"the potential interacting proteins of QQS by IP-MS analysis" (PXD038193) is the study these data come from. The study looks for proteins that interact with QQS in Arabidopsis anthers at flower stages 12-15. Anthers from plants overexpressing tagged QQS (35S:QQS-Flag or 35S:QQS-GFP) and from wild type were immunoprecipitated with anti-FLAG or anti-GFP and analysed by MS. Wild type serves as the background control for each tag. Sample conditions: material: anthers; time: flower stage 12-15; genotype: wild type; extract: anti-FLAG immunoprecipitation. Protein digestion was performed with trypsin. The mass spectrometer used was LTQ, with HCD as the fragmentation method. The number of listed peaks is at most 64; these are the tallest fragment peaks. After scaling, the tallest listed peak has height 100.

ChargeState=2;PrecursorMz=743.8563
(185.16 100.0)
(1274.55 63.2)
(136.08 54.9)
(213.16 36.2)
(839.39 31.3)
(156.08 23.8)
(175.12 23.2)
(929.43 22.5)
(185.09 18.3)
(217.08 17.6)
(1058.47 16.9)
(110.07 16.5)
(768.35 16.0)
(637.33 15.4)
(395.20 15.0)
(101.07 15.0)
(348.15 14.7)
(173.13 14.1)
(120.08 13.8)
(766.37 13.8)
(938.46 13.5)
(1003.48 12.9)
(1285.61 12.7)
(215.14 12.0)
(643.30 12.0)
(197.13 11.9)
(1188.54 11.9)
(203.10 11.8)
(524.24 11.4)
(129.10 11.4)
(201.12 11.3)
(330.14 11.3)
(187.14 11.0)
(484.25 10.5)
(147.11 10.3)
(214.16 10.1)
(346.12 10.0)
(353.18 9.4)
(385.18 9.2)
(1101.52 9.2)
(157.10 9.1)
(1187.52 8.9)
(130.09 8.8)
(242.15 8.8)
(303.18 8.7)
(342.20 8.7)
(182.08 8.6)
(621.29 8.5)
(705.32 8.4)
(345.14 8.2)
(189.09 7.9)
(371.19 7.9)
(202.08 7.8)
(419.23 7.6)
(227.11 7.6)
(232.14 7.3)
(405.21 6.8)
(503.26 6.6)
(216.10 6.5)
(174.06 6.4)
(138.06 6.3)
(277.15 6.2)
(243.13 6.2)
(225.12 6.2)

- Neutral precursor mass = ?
  Neutral mass: 1485.698 Da; formula: (m/z − 1.00728) × 2.

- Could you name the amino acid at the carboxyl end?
  Residue: arginine (R).

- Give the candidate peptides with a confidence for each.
  1) VISEEYELEYGR (high)

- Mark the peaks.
  Y immonium 136.08 | internal IS-CO 173.13 | y1 175.12 | a2 185.16 | internal SE-CO 189.09 | internal IS 201.12 | b2 213.16 | internal EL-CO 215.14 | internal SE 217.08 | internal EL-H2O 225.12 | y2 232.14 | internal EL 243.13 | internal SEE 346.12 | y3 395.20 | y4 524.24 | y5 637.33 | y6 766.37 | y7 929.43 | y8 1058.47 | y9 1187.52 | y10 1274.55

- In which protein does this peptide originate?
  Adenine phosphoribosyltransferase 2 (APT2, Q42563), residues 101 to 112; number of other genes with the same peptide: 2.

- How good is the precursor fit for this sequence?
  The computed m/z is 743.8566; the error is therefore -0.5 ppm.

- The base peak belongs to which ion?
  The ion at m/z 185.16 is a2, corresponding to the first 2 residues (VI), charge 1+, minus CO.